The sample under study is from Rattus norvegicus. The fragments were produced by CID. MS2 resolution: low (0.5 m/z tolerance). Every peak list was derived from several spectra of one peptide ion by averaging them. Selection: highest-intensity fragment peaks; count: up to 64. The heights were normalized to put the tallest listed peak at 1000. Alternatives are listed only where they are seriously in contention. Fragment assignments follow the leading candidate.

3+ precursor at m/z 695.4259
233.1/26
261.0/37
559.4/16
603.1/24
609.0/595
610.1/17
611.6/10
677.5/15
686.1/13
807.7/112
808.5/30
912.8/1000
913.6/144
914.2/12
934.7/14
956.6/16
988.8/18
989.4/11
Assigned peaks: y(5) (559.4), y(14) 2+ (807.7), y(16) 2+ (912.8), y(16) 3+ (609.0), b(2) (261.0), a(2) (233.1)
Putative IDs: {"FLPLPLTQLLNKFGLLTR": "60%"}